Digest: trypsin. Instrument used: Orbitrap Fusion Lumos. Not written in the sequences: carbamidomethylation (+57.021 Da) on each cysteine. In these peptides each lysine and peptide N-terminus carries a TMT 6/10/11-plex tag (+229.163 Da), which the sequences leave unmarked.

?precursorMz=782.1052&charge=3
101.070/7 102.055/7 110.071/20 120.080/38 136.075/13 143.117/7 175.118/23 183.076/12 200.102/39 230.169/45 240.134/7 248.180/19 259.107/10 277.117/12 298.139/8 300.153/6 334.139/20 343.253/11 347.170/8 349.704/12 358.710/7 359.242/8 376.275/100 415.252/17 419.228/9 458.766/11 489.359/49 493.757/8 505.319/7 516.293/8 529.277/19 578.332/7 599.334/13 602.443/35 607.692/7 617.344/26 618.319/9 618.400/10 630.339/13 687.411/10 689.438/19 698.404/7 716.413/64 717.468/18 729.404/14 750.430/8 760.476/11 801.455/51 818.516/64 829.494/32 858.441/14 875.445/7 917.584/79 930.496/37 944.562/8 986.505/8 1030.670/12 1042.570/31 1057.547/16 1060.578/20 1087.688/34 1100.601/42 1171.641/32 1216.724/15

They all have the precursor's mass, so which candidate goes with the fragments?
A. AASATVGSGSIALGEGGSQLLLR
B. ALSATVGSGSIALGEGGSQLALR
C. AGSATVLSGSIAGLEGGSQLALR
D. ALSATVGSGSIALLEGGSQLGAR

Answer: C
The b and y ions that match come to 1 for A, 9 for B, 12 for C and 5 for D.

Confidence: very high, 99%
Peak labels: 175.118 y1; 359.242 y3; 687.411 y6; 801.455 y8; 930.496 y9; 1100.601 y11; 1171.641 y12; 516.293 b4; 617.344 b5; 716.413 b6; 829.494 b7; 1060.578 b10; 599.334 b5-H2O; 698.404 b6-H2O; 1042.570 b10-H2O; 300.153 int(GLE); 101.070 immonium Q; 102.055 immonium E; 230.169 intact tag